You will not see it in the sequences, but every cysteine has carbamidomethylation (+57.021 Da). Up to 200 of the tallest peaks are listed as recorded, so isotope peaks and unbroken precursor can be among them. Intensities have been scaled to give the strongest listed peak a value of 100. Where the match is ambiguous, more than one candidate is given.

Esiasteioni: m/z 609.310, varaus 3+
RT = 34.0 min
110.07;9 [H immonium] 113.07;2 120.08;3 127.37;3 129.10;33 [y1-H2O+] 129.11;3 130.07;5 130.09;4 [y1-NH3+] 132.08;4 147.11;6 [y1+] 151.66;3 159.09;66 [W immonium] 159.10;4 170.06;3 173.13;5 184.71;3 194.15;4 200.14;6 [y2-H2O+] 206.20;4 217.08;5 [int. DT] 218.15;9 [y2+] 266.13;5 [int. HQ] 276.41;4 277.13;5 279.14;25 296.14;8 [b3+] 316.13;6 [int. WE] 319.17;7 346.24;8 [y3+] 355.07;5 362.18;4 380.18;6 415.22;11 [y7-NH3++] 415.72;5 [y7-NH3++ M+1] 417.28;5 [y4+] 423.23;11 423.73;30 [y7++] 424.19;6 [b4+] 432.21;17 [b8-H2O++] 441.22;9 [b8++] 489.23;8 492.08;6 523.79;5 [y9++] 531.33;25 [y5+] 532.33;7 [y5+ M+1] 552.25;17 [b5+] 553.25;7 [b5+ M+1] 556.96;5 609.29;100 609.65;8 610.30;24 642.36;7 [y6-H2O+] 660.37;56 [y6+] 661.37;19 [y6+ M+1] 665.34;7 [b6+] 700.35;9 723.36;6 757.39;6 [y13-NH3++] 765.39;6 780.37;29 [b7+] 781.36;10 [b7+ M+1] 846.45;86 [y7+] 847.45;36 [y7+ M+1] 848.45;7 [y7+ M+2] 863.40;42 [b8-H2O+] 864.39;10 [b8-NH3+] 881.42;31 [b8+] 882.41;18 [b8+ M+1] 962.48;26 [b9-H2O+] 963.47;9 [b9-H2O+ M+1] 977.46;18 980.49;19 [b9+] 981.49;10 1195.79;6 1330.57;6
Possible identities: {"ASHQQLDTVWENAKAK": "90%"}
Calculated mass: 1824.9119 Da
Bonds covered: 13 of 15
Source protein: Ecto-ADP-ribosyltransferase 3 (ART3, Q13508)
Position in protein: 61-76
Precursor neutral mass: 1824.908 Da

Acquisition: The biological source of the sample is Homo sapiens. Protein cleavage by trypsin. Frag. method: HCD.